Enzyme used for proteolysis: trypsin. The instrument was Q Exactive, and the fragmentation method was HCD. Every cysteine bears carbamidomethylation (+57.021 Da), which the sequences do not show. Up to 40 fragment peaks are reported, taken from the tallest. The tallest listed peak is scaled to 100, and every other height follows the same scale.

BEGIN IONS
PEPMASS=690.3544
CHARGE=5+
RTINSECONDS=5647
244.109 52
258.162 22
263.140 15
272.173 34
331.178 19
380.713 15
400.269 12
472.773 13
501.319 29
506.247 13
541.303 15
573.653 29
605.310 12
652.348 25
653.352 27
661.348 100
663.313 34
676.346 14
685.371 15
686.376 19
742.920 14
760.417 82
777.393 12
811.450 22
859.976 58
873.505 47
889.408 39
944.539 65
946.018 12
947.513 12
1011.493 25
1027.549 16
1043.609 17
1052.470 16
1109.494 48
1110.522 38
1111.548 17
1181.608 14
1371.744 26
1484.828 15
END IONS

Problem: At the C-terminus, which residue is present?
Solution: Arginine, i.e. R.

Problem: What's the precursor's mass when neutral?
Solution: 3446.736 Da; that is (m/z − 1.00728) times 5.

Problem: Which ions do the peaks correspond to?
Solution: y2 +PR at 272.173 | y3 +K at 400.269 | y4 +T at 501.319 | y5 +C at 661.348 | y5++ at 331.178 | y6 +V at 760.417 | y6++ at 380.713 | y7 +L at 873.505 | y8 +A at 944.539 | y8++ at 472.773 | y9 +V at 1043.609 | y13 at 1371.744 | y13++ at 686.376 | y14 +L at 1484.828 | y14++ at 742.920 | y15++ +H at 811.450 | y15+++ at 541.303 | y16++ +P at 859.976 | y16+++ at 573.653 | y18++ +AT at 946.018 | y19++ +Y at 1027.549 | y19+++ at 685.371 | b6 at 663.313 | b8 +PE at 889.408 | b9 +Y at 1052.470 | b10 +G at 1109.494 | internal GW at 244.109 | internal VY at 263.140 | internal PHLGEA at 605.310

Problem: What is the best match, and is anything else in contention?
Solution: GTNFKDPEYGWVYATPHLGEAAVALVCTKPR [secure, 99%]